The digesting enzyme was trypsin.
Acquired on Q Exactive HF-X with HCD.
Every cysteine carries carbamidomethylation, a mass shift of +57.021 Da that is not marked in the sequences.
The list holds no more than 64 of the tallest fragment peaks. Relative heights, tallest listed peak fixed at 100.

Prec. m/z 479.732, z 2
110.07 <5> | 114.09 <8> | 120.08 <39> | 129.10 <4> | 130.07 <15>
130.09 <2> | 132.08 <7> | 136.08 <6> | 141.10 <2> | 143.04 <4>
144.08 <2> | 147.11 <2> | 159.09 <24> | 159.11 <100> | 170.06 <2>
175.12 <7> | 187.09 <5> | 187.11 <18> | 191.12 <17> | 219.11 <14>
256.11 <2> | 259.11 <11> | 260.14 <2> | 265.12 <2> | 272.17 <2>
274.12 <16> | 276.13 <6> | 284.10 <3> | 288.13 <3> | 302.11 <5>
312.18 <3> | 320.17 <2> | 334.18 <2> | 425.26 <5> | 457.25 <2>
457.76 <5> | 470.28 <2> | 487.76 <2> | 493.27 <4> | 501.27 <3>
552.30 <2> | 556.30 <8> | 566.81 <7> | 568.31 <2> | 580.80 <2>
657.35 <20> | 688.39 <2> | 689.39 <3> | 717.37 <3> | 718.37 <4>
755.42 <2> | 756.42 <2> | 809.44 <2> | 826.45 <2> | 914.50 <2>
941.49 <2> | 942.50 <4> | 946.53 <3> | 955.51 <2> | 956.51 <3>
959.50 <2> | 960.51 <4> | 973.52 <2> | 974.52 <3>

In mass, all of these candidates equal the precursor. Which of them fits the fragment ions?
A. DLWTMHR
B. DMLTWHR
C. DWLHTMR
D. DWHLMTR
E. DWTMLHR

E
Matched b and y ions per candidate: 2 for A, 2 for B, 3 for C, 3 for D and 6 for E.

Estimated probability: 0.99
Explained peaks: immonium W 159.09, y5 657.35, a2 274.12, y4 556.30, y1 175.12, immonium H 110.07, y3 425.26, b2 302.11, b2-H2O 284.10, y2 312.18, y5-H2O(2+) 320.17